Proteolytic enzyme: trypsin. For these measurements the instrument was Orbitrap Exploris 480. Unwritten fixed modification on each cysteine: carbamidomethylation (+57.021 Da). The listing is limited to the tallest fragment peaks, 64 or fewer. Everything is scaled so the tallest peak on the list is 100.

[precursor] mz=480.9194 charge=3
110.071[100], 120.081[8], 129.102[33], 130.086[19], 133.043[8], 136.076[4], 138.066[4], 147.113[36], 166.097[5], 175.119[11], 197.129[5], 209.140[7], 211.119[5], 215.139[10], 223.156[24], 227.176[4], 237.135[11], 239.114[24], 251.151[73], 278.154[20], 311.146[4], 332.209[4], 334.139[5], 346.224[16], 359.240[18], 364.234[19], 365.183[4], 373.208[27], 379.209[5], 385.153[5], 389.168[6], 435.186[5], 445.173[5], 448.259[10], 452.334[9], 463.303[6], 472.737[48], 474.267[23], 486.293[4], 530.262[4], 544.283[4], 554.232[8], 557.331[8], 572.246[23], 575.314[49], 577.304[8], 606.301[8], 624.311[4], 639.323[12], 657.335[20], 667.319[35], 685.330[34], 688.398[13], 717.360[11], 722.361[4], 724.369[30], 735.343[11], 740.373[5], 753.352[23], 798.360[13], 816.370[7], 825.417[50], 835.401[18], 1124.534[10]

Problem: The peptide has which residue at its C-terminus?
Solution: The residue is arginine (R).

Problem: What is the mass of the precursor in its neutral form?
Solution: 1439.736 Da [(m/z − 1.00728) × 3].

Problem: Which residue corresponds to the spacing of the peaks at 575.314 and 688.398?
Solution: Peak-to-peak difference 113.084; matches leucine or isoleucine (L/I), residue mass 113.084.

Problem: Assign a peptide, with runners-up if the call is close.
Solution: LHQGSTEITDAIR - 0.99

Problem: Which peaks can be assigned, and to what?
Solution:
110.071 immonium H
175.119 y_1+
223.156 a_2+
251.151 b_2+
359.240 y_3+
379.209 b_3+
474.267 y_4+
575.314 y_5+
606.301 b_6-H2O+
624.311 b_6+
688.398 y_6+
735.343 b_7-H2O+
753.352 b_7+

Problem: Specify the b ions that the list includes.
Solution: b2, b3, b6 and b7.

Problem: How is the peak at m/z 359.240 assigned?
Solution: What appears at m/z 359.240 is y_3+, namely the last 3 residues (AIR), charge 1+.